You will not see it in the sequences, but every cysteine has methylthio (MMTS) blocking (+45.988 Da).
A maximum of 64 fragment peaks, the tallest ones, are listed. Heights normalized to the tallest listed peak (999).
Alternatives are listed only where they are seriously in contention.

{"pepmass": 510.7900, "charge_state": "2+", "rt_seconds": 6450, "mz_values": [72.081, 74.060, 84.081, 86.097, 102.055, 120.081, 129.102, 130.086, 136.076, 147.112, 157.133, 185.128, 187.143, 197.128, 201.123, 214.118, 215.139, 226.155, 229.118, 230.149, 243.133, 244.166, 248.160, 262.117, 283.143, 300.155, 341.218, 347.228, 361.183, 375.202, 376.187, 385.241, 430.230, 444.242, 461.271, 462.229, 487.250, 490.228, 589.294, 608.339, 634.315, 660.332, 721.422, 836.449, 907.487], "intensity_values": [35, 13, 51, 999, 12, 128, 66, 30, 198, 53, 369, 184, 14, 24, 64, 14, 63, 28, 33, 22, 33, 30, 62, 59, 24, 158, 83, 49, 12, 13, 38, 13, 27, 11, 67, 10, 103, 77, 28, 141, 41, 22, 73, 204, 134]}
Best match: LADIFNVTK
Posterior probability: 99%
PTMs: none
Molecular formula: C47H77N11O14
Monoisotopic mass: 1019.5651 Da
Taxon: Saccharomyces cerevisiae
Precursor neutral mass: 1019.565 Da
Order not shown by the fragments: none
Fragment assignments: 72.081: imm. V, 74.060: imm. T, 84.081: imm. K-17, 86.097: imm. L/I, 120.081: imm. F, 129.102: y1-18, 130.086: y1-17, 147.112: y1, 157.133: a2, 185.128: b2, 201.123: internal-VT, 214.118: internal-NV, 229.118: internal-DI, 230.149: y2-18, 248.160: y2, 262.117: internal-FN, 300.155: b3, 347.228: y3, 375.202: internal-IFN, 376.187: internal-DIF, 444.242: y4-17, 461.271: y4, 490.228: internal-DIFN, 608.339: y5, 721.422: y6, 836.449: y7, 907.487: y8

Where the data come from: The sample was obtained from Saccharomyces cerevisiae. Proteins were cut into peptides with trypsin. Instrument of acquisition: Q Exactive.